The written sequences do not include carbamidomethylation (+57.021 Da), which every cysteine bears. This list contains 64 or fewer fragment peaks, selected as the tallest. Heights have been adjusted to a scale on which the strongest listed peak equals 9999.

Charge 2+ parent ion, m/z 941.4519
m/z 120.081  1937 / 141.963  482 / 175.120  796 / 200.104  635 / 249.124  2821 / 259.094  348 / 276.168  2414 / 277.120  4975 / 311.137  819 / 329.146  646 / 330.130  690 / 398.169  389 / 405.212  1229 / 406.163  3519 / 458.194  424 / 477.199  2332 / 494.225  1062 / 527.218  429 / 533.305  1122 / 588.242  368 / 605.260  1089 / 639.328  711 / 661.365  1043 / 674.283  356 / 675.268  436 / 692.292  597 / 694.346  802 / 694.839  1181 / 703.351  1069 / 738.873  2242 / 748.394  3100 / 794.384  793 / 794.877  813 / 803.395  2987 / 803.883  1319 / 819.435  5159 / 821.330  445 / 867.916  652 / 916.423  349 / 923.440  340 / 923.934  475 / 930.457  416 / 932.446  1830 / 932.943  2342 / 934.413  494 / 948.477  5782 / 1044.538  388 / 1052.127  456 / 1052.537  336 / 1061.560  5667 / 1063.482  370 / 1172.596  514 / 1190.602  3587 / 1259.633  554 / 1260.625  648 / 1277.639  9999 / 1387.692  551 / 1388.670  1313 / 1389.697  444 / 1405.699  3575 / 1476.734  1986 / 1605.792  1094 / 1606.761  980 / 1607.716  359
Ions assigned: 175.12 y1 | 276.17 y2 | 405.21 y3 | 533.31 y4 | 661.37 y5 | 748.39 y6 | 819.44 y7 | 948.48 y8 | 1061.56 y9 | 1190.60 y10 | 1277.64 y11 | 639.33 y11^2+ | 1405.70 y12 | 703.35 y12^2+ | 1476.73 y13 | 738.87 y13^2+ | 1605.79 y14 | 803.40 y14^2+ | 867.92 y15^2+ | 277.12 b2 | 406.16 b3 | 477.20 b4 | 605.26 b5 | 692.29 b6 | 821.33 b7 | 934.41 b8 | 930.46 y8-H2O | 1044.54 y9-NH3 | 1172.60 y10-H2O | 1259.63 y11-H2O | 1260.63 y11-NH3 | 1387.69 y12-H2O | 1388.67 y12-NH3 | 694.35 y12-H2O^2+ | 694.84 y12-NH3^2+ | 794.38 y14-H2O^2+ | 794.88 y14-NH3^2+ | 674.28 b6-H2O | 675.27 b6-NH3 | 249.12 a2 | 932.45 precursor-H2O^2+ | 932.94 precursor-NH3^2+ | 200.10 internal AQ | 259.09 internal EE | 311.14 internal EAQ-H2O | 329.15 internal EAQ | 330.13 internal EEA | 458.19 internal EEAQ | 120.08 F immonium
Suggested sequence: FEEAQSELEASQKETR
Confidence: almost certain
Calculated mass: 1880.8752 Da
Precursor error: +7.5 ppm
Backbone bonds with an ion: 15 of 15
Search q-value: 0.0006
Organism: Pogona vitticeps
Precursor neutral mass: 1880.889 Da

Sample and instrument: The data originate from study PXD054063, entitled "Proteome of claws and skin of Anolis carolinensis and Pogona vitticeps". The study's record names Anolis carolinensis and Pogona vitticeps. The study tests whether genes linked to claws (hair keratin homologs and epidermal differentiation complex genes EDYM1 and EDCCs) are expressed as proteins in lizard claws. Claws or claw-bearing toes and skin of the green anole and bearded dragon were compared by shotgun proteomics. Conditions of this sample: material: back skin. Digestion of the proteins employed trypsin. Fragmentation by HCD; spectra measured on Orbitrap Exploris 480.